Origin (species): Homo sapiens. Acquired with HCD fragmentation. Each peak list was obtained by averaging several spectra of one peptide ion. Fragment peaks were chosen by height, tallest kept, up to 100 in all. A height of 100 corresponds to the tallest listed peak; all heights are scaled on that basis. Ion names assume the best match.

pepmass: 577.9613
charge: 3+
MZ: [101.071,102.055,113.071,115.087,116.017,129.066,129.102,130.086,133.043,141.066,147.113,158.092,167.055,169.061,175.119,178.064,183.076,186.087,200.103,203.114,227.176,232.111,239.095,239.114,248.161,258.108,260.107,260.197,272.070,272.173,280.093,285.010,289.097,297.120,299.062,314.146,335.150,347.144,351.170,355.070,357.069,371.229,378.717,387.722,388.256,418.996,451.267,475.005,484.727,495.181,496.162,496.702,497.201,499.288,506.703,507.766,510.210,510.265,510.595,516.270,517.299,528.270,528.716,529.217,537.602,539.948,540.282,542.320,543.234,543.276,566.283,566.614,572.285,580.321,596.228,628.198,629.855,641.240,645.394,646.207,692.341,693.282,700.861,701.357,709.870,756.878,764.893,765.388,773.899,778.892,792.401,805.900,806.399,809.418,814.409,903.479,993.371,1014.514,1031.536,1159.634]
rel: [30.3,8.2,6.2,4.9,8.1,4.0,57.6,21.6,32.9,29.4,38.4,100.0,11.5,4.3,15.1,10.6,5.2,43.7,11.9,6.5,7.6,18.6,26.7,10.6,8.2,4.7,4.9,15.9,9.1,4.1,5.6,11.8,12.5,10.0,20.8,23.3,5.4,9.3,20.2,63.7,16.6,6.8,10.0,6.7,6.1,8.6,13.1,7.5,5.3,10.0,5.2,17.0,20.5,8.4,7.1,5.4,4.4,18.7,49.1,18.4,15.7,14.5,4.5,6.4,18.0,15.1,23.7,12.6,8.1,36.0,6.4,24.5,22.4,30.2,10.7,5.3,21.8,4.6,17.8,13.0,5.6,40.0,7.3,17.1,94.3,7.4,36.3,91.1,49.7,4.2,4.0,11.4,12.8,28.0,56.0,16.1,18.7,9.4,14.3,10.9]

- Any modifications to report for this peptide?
  Yes. Mods: carbamidomethylation on C4.

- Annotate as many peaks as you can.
  immonium Q 101.071
immonium E 102.055
y1-H2O 129.102
y1-NH3 130.086
immonium C(cam) 133.043
y1 147.113
a2 158.092
b2-NH3 169.061
b2 186.087
int AQ 200.103
int C[Carbamidomethyl]V-CO 232.111
int QE 258.108
int C[Carbamidomethyl]V 260.107
y2 260.197
int QC[Carbamidomethyl] 289.097
b3-NH3 297.120
b3 314.146
b6^2+ 351.170
y3-NH3 371.229
y6-H2O^2+ 378.717
y6^2+ 387.722
y3 388.256
y4-H2O 499.288
y8^2+ 516.270
y4 517.299
y13^3+ 539.948
y13^3+ isotope 540.282
prec-NH3^3+ 572.285
y9^2+ 580.321
y10^2+ 629.855
y5 645.394
y11-H2O^2+ 700.861
y11^2+ 709.870
y12-H2O^2+ 764.893
y12-NH3^2+ 765.388
y12^2+ 773.899
y13^2+ 809.418
y7 903.479
y8-NH3 1014.514
y8 1031.536
y9 1159.634

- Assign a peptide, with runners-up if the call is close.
  NAQC[Carbamidomethyl]VKQEEKEQIK
Estimated confidence: near certain
Competing matches: nothing close